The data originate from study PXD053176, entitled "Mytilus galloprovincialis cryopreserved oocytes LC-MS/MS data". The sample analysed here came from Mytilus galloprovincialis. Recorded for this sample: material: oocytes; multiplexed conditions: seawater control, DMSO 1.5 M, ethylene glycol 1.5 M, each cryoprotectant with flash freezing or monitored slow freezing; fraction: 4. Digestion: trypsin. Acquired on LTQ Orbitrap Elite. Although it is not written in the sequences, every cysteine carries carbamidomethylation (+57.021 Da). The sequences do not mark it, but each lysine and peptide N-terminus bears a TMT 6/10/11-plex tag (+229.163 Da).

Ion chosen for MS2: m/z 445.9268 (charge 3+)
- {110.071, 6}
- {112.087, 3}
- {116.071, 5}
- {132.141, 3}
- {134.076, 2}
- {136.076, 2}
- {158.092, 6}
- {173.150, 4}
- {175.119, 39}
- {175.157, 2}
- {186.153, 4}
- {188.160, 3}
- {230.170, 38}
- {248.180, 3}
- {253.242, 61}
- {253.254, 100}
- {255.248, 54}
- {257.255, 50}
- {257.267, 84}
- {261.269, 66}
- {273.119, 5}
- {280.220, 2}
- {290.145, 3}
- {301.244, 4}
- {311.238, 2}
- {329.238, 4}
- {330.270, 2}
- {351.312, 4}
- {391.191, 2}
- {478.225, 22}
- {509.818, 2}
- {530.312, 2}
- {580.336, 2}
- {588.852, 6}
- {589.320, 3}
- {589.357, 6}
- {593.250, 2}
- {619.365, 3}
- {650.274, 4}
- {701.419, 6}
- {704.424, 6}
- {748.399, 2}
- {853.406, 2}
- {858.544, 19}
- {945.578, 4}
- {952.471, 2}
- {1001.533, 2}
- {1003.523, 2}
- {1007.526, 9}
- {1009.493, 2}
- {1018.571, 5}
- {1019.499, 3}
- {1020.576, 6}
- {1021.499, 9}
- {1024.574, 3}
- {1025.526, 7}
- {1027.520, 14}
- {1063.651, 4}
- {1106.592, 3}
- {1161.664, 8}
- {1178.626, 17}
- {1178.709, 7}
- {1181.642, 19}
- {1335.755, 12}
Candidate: VKGDSTDR, 99%
Error: +1.9 ppm | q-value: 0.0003
Ions assigned:
- {110.071, 6} (?)
- {112.087, 3} (imm(R-NH3))
- {116.071, 5} (?)
- {132.141, 3} (?)
- {134.076, 2} (?)
- {136.076, 2} (?)
- {158.092, 6} (y1-NH3)
- {173.150, 4} (?)
- {175.119, 39} (y1)
- {175.157, 2} (?)
- {186.153, 4} (?)
- {188.160, 3} (?)
- {230.170, 38} (intact tag)
- {248.180, 3} (?)
- {253.242, 61} (?)
- {253.254, 100} (?)
- {255.248, 54} (?)
- {257.255, 50} (?)
- {257.267, 84} (?)
- {261.269, 66} (?)
- {273.119, 5} (y2-NH3)
- {280.220, 2} (?)
- {290.145, 3} (y2)
- {301.244, 4} (a1)
- {311.238, 2} (?)
- {329.238, 4} (b1)
- {330.270, 2} (?)
- {351.312, 4} (?)
- {391.191, 2} (y3)
- {478.225, 22} (y4)
- {509.818, 2} (?)
- {530.312, 2} (?)
- {580.336, 2} (?)
- {588.852, 6} (?)
- {589.320, 3} (?)
- {589.357, 6} (?)
- {593.250, 2} (y5)
- {619.365, 3} (?)
- {650.274, 4} (y6)
- {701.419, 6} (?)
- {704.424, 6} (?)
- {748.399, 2} (?)
- {853.406, 2} (?)
- {858.544, 19} (b4)
- {945.578, 4} (b5)
- {952.471, 2} (?)
- {1001.533, 2} (?)
- {1003.523, 2} (?)
- {1007.526, 9} (y7)
- {1009.493, 2} (?)
- {1018.571, 5} (?)
- {1019.499, 3} (?)
- {1020.576, 6} (?)
- {1021.499, 9} (?)
- {1024.574, 3} (?)
- {1025.526, 7} (?)
- {1027.520, 14} (?)
- {1063.651, 4} (?)
- {1106.592, 3} (?)
- {1161.664, 8} (?)
- {1178.626, 17} (?)
- {1178.709, 7} (?)
- {1181.642, 19} (?)
- {1335.755, 12} (prec)